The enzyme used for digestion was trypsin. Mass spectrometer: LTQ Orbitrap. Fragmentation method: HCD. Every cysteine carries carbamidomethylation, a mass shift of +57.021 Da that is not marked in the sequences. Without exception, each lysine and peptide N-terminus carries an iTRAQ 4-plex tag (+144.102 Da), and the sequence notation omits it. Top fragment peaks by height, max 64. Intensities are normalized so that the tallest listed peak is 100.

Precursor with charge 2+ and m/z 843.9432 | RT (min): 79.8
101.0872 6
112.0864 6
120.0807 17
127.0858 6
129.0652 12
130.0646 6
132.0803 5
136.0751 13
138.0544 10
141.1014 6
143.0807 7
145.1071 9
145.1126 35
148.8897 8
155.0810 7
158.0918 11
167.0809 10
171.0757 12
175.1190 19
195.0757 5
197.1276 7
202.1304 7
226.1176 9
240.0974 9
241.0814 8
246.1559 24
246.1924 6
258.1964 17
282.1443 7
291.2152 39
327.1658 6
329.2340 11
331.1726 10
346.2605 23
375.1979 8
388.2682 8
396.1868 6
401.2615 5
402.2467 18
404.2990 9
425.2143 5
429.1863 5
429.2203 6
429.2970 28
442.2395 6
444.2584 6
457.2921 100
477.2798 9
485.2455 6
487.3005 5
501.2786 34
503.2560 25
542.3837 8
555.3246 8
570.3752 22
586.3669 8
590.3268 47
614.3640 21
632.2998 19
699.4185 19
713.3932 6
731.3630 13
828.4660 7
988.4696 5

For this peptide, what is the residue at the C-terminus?
Arginine [R].

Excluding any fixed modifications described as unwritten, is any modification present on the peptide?
None.

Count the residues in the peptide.
13 residues long.

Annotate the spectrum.
- 175.1190: y1 +R
- 246.1559: y2 +A
- 375.1979: y3 +E
- 503.2560: y4 +Q
- 632.2998: y5 +E
- 731.3630: y6 +V
- 988.4696: y8 +EQ
- 258.1964: b1 +I
- 329.2340: b2 +A
- 457.2921: b3 +Q
- 570.3752: b4 +L
- 699.4185: b5 +E
- 828.4660: b6 +E
- 158.0918: y1-NH3
- 485.2455: y4-H2O
- 429.2970: a3
- 112.0864: immonium R-NH3

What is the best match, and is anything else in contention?
IAQLEEQVEQEAR, probability 99%

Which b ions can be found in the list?
b1, b2, b3, b4, b5 and b6.

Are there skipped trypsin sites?
No.

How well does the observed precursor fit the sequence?
The expected m/z is 843.9426, making the error +0.7 ppm.

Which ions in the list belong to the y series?
y1, y2, y3, y4, y5, y6 and y8.